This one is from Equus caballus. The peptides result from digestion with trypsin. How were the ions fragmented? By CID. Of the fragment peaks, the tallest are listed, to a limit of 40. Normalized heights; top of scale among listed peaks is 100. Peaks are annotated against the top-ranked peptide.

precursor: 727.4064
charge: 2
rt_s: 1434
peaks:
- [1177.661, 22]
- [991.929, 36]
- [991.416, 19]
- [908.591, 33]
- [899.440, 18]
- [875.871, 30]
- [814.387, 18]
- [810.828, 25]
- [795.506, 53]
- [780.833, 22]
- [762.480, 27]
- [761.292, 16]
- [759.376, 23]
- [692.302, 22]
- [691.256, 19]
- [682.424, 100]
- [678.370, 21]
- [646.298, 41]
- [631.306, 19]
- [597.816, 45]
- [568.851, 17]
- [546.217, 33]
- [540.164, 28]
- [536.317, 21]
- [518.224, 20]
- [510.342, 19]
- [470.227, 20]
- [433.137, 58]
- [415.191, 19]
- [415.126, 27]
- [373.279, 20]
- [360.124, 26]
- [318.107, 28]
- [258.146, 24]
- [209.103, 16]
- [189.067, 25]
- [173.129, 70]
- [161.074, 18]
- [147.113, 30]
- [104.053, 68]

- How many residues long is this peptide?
  13 amino acid residues.

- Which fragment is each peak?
  - 147.113: y1 +K
- 373.279: y3 +IL
- 510.342: y4 +H
- 682.424: y6 +TA
- 795.506: y7 +I
- 908.591: y8 +L
- 568.851: y10^2 +DI
- 189.067: b2 +MG
- 318.107: b3 +E
- 433.137: b4 +D
- 546.217: b5 +I
- 597.816: b11^2
- 415.126: b4-18
- 161.074: a2
- 518.224: a5
- 209.103: int. AH
- 104.053: M immonium

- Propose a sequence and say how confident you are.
  #1 MGEDILITAHILK: confident

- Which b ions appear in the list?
  b2, b3, b4, b5 and b11.

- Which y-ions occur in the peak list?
  y1, y3, y4, y6, y7, y8 and y10.

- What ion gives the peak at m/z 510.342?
  What appears at m/z 510.342 is y4, namely the last 4 residues (HILK), charge 1+.